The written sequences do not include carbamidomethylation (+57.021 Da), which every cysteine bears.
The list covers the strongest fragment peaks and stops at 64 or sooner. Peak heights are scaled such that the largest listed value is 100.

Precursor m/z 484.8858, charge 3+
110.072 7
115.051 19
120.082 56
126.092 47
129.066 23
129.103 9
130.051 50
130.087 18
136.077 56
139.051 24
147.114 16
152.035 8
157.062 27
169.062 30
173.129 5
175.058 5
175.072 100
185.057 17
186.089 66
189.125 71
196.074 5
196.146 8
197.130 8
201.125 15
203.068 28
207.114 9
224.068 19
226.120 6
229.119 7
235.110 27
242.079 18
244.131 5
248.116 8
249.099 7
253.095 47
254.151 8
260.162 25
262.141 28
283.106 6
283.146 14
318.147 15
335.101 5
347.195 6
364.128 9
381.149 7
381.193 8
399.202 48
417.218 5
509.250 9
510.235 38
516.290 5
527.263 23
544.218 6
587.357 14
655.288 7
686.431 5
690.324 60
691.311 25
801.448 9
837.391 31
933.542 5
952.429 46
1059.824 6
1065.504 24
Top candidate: DSGQIDFYQHDK 99%
Precursor mass error: +2.6 ppm; Intensity explained: 57%; Organism: Homo sapiens; Residues whose order the peaks leave open: D1-S2, G3-Q4
Identified fragments:
110.072,immonium H
120.082,immonium F
129.103,y1-H2O
130.087,y1-NH3
136.077,immonium Y
147.114,y1
175.072,a2
185.057,b2-H2O
186.089,int. GQ
201.125,int. ID-CO
203.068,b2
229.119,int. ID
242.079,b3-H2O
244.131,y2-H2O
253.095,int. HD
262.141,y2
381.193,y3-H2O
399.202,y3
509.250,y4-H2O
510.235,y4-NH3
527.263,y4
544.218,int. YQHD
690.324,y5
837.391,y6
952.429,y7
1065.504,y8

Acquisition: Sample organism: Homo sapiens. Ions fragmented via HCD.